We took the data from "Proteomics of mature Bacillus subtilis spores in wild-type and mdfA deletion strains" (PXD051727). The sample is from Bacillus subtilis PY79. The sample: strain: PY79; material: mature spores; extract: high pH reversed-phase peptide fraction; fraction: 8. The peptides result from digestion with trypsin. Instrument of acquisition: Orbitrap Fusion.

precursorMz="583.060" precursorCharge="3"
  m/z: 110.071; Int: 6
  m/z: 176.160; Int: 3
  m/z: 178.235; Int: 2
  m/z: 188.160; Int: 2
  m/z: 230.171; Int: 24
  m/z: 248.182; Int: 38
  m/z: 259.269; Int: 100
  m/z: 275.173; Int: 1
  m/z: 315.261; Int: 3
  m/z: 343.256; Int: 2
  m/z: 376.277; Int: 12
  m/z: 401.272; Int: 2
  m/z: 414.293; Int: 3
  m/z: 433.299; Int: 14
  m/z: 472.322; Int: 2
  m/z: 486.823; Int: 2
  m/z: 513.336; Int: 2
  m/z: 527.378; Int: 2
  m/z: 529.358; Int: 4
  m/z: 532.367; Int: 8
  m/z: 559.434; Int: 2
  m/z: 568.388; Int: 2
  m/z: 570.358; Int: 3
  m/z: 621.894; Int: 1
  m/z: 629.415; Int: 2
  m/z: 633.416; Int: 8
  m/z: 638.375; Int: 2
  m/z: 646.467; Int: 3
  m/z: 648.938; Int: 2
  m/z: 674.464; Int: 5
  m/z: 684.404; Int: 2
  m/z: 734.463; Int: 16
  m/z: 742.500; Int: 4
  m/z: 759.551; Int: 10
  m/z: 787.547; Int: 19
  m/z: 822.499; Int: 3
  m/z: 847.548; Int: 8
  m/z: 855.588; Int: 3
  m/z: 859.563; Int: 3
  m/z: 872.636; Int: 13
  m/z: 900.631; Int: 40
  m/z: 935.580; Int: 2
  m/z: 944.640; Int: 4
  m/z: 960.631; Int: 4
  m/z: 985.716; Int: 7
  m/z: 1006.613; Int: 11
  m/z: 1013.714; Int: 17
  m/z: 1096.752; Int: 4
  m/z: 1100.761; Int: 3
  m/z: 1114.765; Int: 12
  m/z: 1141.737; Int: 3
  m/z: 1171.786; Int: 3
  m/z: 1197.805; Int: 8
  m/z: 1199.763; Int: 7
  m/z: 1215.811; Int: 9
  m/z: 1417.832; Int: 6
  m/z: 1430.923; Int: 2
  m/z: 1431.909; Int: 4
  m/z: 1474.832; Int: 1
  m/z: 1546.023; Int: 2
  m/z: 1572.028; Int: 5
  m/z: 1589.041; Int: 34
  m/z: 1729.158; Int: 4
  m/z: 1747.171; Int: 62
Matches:
#1 [+229.1629]-SK[+229.1629]LLITTVGK[+229.1629] (0.99)
PTMs: a TMT 6/10/11-plex tag on the N-terminus, a TMT 6/10/11-plex tag on K2 and a TMT 6/10/11-plex tag on K10 | Matched intensity: 51% | Source protein: DNA-directed RNA polymerase subunit beta' (rpoC, P37871) | Residues: 555-564
Assignments: 376.277 y(1) | 433.299 y(2) | 532.367 y(3) | 633.416 y(4) | 734.463 y(5) | 847.548 y(6) | 960.631 y(7) | 674.464 b(2) | 787.547 b(3) | 900.631 b(4) | 1013.714 b(5) | 1114.765 b(6) | 1215.811 b(7) | 1096.752 b(6)-H2O | 1197.805 b(7)-H2O | 648.938 b(8)-H2O++ | 646.467 a(2) | 759.551 a(3) | 872.636 a(4) | 985.716 a(5) | 1747.171 prec | 230.171 whole tag